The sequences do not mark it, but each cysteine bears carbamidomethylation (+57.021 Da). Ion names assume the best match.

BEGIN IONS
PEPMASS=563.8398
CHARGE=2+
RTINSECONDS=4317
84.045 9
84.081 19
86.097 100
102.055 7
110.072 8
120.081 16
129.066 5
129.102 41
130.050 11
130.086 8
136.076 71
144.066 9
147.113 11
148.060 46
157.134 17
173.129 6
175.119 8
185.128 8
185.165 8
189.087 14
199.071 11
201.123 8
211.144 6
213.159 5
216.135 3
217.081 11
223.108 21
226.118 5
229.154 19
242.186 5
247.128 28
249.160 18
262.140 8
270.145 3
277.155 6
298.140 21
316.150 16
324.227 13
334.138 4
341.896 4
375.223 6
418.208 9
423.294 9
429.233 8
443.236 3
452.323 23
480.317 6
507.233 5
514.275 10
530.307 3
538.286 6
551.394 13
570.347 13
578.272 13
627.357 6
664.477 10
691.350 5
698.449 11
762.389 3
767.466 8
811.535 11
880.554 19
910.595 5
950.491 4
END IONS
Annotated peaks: 148.060 [y1]; 247.128 [y2]; 570.347 [y5]; 698.449 [y6]; 811.535 [y7]; 910.595 [y8]; 217.081 [b2]; 316.150 [b3]; 429.233 [b4]; 767.466 [b7]; 880.554 [b8]; 130.050 [y1-H2O]; 199.071 [b2-H2O]; 298.140 [b3-H2O]; 189.087 [a2]; 324.227 [internal-PLL]; 423.294 [internal-PLLV]; 452.323 [internal-IKPL]; 84.045 [Imm-E-H2O]; 84.081 [Imm-K-NH3]; 86.097 [Imm-L/I]; 102.055 [Imm-E]
Sequence: DTVIKPLLVE [high, 99%]
Chemical formula: C52H91N11O16; Monoisotopic mass: 1125.6645 Da; Precursor mass error: +0.5 ppm; Source protein: Alpha-2-macroglobulin (A2M, P01023); Taxon: Homo sapiens; Precursor neutral mass: 1125.665 Da; Termini: one end was not made by the enzyme

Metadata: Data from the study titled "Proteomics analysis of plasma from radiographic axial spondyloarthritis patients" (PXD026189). The sample comes from Homo sapiens. Recorded for this sample: material: depleted plasma; treatment: adalimumab; clinical group: axial spondyloarthritis, non-responder. The proteins had been digested by trypsin. For these measurements the instrument was Q Exactive HF.